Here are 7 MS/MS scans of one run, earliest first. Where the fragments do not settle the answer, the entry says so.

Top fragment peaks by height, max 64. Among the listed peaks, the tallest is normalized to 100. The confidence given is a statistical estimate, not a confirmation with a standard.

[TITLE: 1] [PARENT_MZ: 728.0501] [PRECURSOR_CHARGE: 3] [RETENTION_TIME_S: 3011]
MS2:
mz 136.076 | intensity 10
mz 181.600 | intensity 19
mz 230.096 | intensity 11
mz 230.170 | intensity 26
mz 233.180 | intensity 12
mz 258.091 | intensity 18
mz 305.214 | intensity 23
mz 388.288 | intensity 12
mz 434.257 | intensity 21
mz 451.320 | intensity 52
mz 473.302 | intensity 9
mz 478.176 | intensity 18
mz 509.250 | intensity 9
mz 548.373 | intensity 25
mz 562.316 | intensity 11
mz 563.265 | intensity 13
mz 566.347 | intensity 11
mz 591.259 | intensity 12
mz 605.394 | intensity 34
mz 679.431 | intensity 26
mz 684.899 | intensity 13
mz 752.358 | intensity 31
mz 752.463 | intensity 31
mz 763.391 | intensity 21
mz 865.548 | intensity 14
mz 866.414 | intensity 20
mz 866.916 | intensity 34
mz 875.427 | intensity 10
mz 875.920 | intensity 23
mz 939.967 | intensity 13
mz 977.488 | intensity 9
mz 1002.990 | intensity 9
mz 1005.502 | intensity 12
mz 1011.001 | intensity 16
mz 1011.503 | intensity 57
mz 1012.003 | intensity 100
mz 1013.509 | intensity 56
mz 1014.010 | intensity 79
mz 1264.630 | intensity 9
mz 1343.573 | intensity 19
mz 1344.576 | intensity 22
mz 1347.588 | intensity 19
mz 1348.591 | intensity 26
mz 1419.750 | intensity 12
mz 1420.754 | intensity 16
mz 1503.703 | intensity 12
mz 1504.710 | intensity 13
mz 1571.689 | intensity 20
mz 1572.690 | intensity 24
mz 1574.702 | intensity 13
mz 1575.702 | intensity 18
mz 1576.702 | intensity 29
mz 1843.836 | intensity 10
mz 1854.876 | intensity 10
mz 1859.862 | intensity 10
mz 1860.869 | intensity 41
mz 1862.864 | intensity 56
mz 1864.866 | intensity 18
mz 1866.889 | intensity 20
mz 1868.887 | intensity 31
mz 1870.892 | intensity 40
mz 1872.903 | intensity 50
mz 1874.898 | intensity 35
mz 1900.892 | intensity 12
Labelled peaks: imm Y 136.08 | tag ion 305.21 | b1 434.26 | y1 451.32 | b2 562.32 | y2 566.35 | y3 679.43 | b4 763.39 | b6-H2O 1005.50 | y9 1419.75 | y9 iso1 1420.75 | b10 1503.70 | b10 iso1 1504.71
What it could be:
1. [+304.2071]-EQSNPYMVLDIDK[+304.2071] with a sodium ion in place of a proton (+21.982 Da) (unlocalised) | possible, 40%

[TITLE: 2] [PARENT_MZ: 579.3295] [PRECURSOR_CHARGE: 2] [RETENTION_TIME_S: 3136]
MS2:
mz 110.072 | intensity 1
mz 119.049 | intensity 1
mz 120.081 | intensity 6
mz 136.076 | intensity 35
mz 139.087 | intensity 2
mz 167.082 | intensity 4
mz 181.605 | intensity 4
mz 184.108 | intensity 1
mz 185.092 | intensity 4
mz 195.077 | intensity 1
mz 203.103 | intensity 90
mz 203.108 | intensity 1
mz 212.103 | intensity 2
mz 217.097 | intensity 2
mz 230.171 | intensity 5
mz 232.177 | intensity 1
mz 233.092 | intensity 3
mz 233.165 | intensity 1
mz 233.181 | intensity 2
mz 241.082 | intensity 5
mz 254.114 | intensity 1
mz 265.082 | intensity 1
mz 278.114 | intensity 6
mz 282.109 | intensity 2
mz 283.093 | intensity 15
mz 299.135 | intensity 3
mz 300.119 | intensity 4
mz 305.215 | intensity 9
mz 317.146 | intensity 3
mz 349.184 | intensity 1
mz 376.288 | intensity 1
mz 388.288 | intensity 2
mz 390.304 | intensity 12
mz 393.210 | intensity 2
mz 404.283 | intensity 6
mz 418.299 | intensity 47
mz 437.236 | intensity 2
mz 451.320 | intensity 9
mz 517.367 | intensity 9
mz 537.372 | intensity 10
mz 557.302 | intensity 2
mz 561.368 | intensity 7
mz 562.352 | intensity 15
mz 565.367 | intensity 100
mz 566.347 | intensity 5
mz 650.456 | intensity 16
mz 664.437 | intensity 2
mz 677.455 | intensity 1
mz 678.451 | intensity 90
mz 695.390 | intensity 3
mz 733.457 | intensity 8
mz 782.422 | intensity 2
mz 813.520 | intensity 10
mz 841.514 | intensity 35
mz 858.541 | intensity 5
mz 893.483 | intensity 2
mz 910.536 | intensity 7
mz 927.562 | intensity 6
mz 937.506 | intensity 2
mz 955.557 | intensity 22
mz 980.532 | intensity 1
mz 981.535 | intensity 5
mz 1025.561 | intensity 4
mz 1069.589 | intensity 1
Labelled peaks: imm F 120.08 | imm Y 136.08 | internal-NP-CO 184.11 | y2-H2O 185.09 | y2 203.10 | internal-NP 212.10 | internal-YN 278.11 | y3-H2O 299.14 | y3-NH3 300.12 | tag ion 305.22 | y3 317.15 | a1 390.30 | b1 418.30 | a2 537.37 | b2 565.37 | a3 650.46 | b3 678.45 | a4 813.52 | b4 841.51 | a5 927.56 | b5 955.56
What it could be:
1. [+304.2071]-LFIYNPS | probable, 90%
Chemical formula: C50[13C]7H85N9[15N]2O14 | Precursor error: -0.7 ppm | Intensity explained: 76% | Cleavages seen: 5 of 6 | Cleavage: one end was not made by the enzyme

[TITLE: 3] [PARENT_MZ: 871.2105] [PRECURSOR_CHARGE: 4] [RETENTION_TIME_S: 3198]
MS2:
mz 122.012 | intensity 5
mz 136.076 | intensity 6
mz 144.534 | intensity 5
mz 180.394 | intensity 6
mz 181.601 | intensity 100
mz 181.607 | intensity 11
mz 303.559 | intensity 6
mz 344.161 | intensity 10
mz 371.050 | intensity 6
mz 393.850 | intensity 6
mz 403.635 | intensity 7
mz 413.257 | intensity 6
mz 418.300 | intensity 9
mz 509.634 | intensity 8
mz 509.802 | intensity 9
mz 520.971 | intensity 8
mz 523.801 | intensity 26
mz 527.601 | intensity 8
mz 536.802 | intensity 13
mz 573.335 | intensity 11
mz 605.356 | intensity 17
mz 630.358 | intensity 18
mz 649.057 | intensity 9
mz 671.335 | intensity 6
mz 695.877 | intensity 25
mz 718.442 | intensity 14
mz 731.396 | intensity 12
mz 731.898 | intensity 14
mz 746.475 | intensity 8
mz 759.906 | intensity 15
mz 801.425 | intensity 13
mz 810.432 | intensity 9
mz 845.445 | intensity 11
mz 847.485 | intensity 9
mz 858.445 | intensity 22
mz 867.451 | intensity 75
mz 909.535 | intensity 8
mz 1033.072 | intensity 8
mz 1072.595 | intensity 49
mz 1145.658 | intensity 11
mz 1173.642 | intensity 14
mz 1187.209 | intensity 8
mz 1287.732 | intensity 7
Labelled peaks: imm Y 136.08 | b1 418.30 | b6²⁺ 523.80 | y7²⁺ 536.80 | b7²⁺ 573.34 | y3 605.36 | b8²⁺ 630.36 | b9²⁺ 695.88 | y4 718.44 | b10²⁺ 731.40 | b10²⁺ iso1 731.90 | b4 746.48 | b11²⁺ 759.91 | b12-H2O²⁺ 801.43 | b12²⁺ 810.43 | y5 847.49 | y21³⁺ 858.45 | b13²⁺ 867.45 | b5 909.54 | y7 1072.60 | b7 1145.66 | y8 1173.64
What it could be:
1. [+304.2071]-IVQTYHVNMAGTNPYTTITPQEIN[-17.0265]GK[+304.2071] | likely, 75%

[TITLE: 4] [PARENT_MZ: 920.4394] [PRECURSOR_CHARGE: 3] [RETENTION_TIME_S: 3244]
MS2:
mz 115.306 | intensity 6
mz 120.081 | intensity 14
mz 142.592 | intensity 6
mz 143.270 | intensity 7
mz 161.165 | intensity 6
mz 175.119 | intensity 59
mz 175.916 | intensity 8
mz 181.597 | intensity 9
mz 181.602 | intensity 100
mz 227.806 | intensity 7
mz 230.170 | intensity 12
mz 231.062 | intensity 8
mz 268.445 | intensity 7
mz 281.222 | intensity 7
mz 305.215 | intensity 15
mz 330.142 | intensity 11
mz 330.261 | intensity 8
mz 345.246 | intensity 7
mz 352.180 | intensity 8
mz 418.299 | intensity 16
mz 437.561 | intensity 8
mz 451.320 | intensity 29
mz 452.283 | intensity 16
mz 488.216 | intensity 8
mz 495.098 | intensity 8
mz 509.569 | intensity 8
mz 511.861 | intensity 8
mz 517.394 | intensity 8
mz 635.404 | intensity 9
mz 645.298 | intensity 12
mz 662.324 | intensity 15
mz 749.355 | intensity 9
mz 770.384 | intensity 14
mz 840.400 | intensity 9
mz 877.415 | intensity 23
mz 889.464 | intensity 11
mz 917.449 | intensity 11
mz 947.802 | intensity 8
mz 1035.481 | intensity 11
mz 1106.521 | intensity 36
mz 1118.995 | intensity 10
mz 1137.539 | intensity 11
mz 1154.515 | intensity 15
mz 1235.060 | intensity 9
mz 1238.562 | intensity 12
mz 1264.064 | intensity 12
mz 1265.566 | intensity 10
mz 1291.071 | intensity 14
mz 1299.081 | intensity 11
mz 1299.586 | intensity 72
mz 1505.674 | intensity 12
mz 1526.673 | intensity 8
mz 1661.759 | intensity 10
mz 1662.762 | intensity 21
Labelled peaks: imm F 120.08 | y1 175.12 | tag ion 305.22 | y3-NH3 330.14 | b1 452.28 | internal-PAFGD 488.22 | y6-NH3 645.30 | y6 662.32 | y7 749.36 | b4 770.38 | b5 917.45 | y10 1035.48 | y11 1106.52 | b7 1137.54 | y16-NH3 1661.76 | y16-NH3 iso1 1662.76
What it could be:
1. [+304.2071]-FASC[+57.0215]FYGPFRDAAQSSPAFGDR with an M+1 precursor | probable, 90%
Chemical formula: C118[13C]7H177N31[15N]2O36S | Intensity explained: 34% | Cleavages seen: 9 of 21

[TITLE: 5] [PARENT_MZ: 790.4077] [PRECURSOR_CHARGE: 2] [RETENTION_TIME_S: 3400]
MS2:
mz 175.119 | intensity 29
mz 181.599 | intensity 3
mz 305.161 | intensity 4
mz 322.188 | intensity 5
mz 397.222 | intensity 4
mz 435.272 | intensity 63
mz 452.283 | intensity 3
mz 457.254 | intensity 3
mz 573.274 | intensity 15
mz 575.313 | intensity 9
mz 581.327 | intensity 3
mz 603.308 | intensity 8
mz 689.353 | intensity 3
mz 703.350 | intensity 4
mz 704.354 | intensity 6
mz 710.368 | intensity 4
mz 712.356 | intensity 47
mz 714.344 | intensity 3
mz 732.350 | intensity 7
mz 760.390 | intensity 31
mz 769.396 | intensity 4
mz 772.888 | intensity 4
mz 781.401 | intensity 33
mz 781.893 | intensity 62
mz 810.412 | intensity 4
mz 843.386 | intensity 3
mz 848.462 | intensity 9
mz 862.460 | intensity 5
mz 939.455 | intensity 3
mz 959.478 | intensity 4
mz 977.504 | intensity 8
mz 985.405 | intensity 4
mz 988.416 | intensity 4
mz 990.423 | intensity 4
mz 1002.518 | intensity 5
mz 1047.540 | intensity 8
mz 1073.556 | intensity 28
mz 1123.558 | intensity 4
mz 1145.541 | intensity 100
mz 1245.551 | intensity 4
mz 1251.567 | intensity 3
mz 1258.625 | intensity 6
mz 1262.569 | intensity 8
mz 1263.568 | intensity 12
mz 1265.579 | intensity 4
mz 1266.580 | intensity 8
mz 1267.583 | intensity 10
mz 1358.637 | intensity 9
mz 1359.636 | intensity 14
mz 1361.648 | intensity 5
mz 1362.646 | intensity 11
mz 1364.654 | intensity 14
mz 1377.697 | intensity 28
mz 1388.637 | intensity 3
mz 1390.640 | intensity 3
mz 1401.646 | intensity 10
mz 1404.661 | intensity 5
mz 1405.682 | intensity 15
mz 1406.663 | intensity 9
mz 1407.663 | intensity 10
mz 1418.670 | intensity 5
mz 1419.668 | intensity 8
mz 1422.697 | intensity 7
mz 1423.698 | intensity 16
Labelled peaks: y1 175.12 | y2-NH3 305.16 | y2 322.19 | y3 435.27 | b1 452.28 | a2 575.31 | b2 603.31 | a3 704.35 | b3-H2O 714.34 | b3 732.35 | p-H2O²⁺ 781.40 | p-NH3²⁺ 781.89 | y7 848.46 | b5 959.48 | y8 977.50 | b7 1145.54 | b8 1258.63 | a9 1377.70 | b9 1405.68
What it could be:
1. [+304.2071]-FEELNADLFR with a sodium ion in place of a proton (+21.982 Da); the site is not settled | probable, 90%

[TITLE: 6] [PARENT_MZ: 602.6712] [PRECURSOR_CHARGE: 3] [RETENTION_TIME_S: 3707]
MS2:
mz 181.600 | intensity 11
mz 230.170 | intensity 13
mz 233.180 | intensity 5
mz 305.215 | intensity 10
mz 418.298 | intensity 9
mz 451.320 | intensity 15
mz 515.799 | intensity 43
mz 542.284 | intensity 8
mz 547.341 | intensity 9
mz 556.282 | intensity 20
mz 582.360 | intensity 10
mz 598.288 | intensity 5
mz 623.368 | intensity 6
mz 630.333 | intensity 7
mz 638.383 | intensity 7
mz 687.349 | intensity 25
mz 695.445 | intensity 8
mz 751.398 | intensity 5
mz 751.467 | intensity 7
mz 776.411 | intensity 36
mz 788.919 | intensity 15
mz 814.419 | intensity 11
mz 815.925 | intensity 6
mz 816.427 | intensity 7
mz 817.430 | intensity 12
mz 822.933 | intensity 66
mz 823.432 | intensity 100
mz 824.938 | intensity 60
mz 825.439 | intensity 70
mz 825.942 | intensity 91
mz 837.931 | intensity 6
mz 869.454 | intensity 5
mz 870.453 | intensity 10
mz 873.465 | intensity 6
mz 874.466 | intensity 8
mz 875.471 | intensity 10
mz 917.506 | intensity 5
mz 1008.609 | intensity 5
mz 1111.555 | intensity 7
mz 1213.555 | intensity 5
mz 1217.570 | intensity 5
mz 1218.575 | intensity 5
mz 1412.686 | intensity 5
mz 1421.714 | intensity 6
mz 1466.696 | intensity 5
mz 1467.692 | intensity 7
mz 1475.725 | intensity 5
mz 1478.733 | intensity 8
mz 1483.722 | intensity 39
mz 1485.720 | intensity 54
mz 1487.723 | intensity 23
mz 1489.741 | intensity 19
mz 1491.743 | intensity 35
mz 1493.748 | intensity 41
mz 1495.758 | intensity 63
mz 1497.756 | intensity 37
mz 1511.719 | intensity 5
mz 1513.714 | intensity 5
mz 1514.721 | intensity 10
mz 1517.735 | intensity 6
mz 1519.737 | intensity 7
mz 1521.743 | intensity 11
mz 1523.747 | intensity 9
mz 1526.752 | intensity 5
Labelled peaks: tag ion 305.22 | b1 418.30 | y1 451.32 | y6²⁺ 515.80 | b2 547.34 | y2 582.36 | y8²⁺ 630.33 | y3 695.45 | b4 776.41 | y5 917.51 | b7 1111.56
What it could be:
1. [+304.2071]-LENDIAEIMK[+304.2071] with a sodium ion in place of a proton (+21.982 Da) (unlocalised) | possible, 40%

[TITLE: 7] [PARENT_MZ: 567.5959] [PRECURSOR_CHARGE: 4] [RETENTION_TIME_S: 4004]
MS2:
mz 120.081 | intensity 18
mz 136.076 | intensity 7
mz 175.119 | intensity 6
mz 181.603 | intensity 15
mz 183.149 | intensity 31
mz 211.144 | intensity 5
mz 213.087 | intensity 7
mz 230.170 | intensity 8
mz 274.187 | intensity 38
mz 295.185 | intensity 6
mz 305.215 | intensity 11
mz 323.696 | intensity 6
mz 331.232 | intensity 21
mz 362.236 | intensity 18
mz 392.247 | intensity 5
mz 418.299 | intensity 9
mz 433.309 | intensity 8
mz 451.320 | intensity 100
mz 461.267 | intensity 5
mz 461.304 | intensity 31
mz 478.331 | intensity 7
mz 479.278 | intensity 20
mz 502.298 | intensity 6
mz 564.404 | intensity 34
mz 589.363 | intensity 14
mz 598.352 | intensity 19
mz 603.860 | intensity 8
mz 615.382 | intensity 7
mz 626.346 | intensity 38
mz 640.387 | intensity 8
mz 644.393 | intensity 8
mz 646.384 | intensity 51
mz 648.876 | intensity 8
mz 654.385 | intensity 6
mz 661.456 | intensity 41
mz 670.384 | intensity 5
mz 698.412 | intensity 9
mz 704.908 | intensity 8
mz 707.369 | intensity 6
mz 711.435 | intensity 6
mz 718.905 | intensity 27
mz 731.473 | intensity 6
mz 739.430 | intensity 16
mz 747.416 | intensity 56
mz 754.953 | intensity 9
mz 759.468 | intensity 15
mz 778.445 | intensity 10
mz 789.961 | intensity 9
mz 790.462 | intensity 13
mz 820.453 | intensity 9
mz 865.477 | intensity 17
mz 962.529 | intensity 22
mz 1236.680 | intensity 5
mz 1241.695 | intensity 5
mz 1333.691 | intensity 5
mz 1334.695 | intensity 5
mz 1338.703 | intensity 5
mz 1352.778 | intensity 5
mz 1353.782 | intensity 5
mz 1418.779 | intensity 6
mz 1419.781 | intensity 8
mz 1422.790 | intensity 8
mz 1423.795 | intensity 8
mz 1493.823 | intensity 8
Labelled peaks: internal-IP-CO 183.15 | internal-IP 211.14 | tag ion 305.22 | y3²⁺ 331.23 | b1 362.24 | a2 433.31 | y1 451.32 | b2 461.30 | y2 564.40 | b3 589.36 | b4 646.38 | y9²⁺ 648.88 | y3 661.46 | y10²⁺ 698.41 | a5 731.47 | y11²⁺ 754.95 | b5 759.47 | b11-NH3 1419.78 | b12 1493.82
What it could be:
1. [+304.2071]-GVQGIIVVNTEGIPIK[+304.2071] plus a sodium ion in place of a proton (+21.982 Da), site not determined | probable, 90%

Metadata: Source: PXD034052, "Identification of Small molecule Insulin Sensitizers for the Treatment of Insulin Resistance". The origin of the sample is Mus musculus. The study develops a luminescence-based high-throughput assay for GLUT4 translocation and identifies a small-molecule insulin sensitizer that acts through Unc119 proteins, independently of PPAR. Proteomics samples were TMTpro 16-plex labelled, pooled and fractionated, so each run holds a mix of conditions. Sample details: multiplex: pooled TMTpro-16plex channels of mixed experimental conditions. Digest: trypsin. Spectra were recorded on Orbitrap Eclipse using HCD fragmentation.